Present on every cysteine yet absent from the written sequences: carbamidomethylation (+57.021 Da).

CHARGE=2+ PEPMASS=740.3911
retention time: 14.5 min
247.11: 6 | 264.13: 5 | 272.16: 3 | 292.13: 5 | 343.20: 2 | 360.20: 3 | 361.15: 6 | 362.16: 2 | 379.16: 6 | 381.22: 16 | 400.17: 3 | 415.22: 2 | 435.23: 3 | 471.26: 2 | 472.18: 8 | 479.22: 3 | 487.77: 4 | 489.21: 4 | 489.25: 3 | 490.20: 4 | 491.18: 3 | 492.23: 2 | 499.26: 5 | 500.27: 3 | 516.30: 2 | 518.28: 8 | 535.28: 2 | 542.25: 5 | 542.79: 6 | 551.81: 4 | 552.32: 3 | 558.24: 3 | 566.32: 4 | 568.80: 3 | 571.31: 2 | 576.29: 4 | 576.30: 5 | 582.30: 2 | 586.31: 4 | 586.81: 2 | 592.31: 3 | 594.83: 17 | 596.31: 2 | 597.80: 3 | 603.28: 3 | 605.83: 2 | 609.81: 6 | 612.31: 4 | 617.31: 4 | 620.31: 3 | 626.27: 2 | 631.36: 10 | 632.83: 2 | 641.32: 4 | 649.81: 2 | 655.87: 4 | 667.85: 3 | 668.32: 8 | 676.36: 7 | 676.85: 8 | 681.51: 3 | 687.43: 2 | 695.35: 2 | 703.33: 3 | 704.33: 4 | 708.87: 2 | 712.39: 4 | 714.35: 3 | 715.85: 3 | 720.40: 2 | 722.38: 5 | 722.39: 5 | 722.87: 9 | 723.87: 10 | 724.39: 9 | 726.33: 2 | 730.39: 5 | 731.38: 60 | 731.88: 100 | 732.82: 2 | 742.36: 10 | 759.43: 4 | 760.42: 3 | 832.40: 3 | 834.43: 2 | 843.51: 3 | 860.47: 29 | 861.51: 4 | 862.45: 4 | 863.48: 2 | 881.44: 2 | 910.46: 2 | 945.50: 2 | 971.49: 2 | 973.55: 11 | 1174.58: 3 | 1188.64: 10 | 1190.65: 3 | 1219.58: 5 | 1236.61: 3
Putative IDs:
* QYSQLTQIHHPK, 0.90
PTMs: none | Elemental formula: C66H102N20O19 | Calculated mass: 1478.7630 Da | Explained intensity: 58% | Bond coverage: 10 of 11 | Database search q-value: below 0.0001 | Order not shown by the fragments: P11-K12
Marked peaks: 731.88 [parent-NH3++] | 731.38 [parent-H2O++] | 860.47 [y7] | 594.83 [y10++] | 381.22 [y3] | 973.55 [y8] | 1188.64 [y10] | 631.36 [y5] | 518.28 [y4] | 676.36 [y11++] | 542.79 [y9-NH3++] | 609.81 [b10-H2O++] | 361.15 [b3-H2O] | 379.16 [b3] | 292.13 [b2] | 264.13 [a2] | 1219.58 [b10-NH3] | 586.31 [y10-NH3++] | 489.21 [b4-H2O] | 759.43 [y6] | 490.20 [b4-NH3] | 704.33 [b6-NH3] | 592.31 [a5] | 603.28 [b5-NH3] | 500.27 [y4-H2O] | 620.31 [b5] | 667.85 [y11-NH3++] | 703.33 [b6-H2O] | 1236.61 [b10] | 471.26 [internal-QLTQ] | 343.20 [internal-QLT]

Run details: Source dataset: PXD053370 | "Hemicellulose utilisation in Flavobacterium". The biological source of the sample is Flavobacterium sp. F52. Cultures harvested at mid-late growth, lysed by boiling in LDS buffer, single SDS-PAGE gel band excised, reduced/alkylated, trypsin digested; nanoLC-ESI-MS/MS on Orbitrap Fusion, 60 min gradient, 25 cm column; MaxQuant LFQ. Experimental condition: strain: DSM2064 (UW101); material: whole cells; medium: minimal A medium with xyloglucan. Digestion was done with trypsin. Data acquired on Orbitrap Fusion.